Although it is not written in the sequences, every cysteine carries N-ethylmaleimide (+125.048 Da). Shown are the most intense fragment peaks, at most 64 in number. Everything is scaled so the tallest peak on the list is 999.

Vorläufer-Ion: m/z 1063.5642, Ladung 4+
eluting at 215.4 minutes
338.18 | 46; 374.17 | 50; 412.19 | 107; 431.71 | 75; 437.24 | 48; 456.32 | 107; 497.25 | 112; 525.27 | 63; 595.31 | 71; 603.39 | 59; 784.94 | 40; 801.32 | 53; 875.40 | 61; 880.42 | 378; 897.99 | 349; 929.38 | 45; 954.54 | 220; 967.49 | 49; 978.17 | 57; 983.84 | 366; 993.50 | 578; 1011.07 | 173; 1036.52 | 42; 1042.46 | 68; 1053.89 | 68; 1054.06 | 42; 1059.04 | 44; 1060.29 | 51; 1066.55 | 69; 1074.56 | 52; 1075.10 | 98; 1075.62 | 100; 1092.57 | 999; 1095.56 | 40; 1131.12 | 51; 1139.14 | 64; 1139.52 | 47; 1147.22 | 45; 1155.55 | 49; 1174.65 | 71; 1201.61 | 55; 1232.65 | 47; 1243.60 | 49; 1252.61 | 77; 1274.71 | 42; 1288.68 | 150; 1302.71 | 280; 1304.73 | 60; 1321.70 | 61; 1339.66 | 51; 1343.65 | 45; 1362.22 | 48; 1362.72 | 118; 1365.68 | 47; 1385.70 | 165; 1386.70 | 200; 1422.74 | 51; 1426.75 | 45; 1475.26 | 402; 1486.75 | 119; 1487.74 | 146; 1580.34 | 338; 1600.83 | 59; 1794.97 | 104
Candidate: [Delta:H(2)C(2)]-HGITQTSELVPLPEFCAQQIIPELERPNINEFPVLK (25%)
Neutral mass: 4250.228 Da
Interpreted peaks:
338.18 | 46 "?"; 374.17 | 50 "int(PEF)"; 412.19 | 107 "?"; 431.71 | 75 "b8-H2O++"; 437.24 | 48 "int(PLPE)"; 456.32 | 107 "y4"; 497.25 | 112 "b9++"; 525.27 | 63 "?"; 595.31 | 71 "b11++"; 603.39 | 59 "y5"; 784.94 | 40 "y13++"; 801.32 | 53 "int(PEFCAQ)"; 875.40 | 61 "?"; 880.42 | 378 "b8"; 897.99 | 349 "y15++"; 929.38 | 45 "?"; 954.54 | 220 "y16++"; 967.49 | 49 "?"; 978.17 | 57 "?"; 983.84 | 366 "y24+++"; 993.50 | 578 "b9"; 1011.07 | 173 "y17++"; 1036.52 | 42 "?"; 1042.46 | 68 "?"; 1053.89 | 68 "y26+++"; 1054.06 | 42 "?"; 1059.04 | 44 "?"; 1060.29 | 51 "?"; 1066.55 | 69 "?"; 1074.56 | 52 "b10-H2O"; 1075.10 | 98 "y18++"; 1075.62 | 100 "?"; 1092.57 | 999 "b10"; 1095.56 | 40 "?"; 1131.12 | 51 "?"; 1139.14 | 64 "y19++"; 1139.52 | 47 "?"; 1147.22 | 45 "?"; 1155.55 | 49 "?"; 1174.65 | 71 "y20++"; 1201.61 | 55 "?"; 1232.65 | 47 "?"; 1243.60 | 49 "?"; 1252.61 | 77 "?"; 1274.71 | 42 "a12"; 1288.68 | 150 "y21++"; 1302.71 | 280 "b12"; 1304.73 | 60 "?"; 1321.70 | 61 "?"; 1339.66 | 51 "?"; 1343.65 | 45 "?"; 1362.22 | 48 "y22++"; 1362.72 | 118 "y22++ M+1"; 1365.68 | 47 "?"; 1385.70 | 165 "?"; 1386.70 | 200 "?"; 1422.74 | 51 "?"; 1426.75 | 45 "y23++"; 1475.26 | 402 "y24++"; 1486.75 | 119 "?"; 1487.74 | 146 "?"; 1580.34 | 338 "y26++"; 1600.83 | 59 "?"; 1794.97 | 104 "y15"

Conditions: The sample under study is from Drosophila melanogaster. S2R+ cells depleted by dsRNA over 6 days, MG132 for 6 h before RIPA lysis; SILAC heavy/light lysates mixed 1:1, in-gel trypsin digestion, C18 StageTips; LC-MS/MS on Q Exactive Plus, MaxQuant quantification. The sample: strain: S2R+; material: cells; genotype: control knockdown (lacZ dsRNA). Cleavage enzyme: trypsin. Which instrument and fragmentation? Q Exactive Plus and HCD.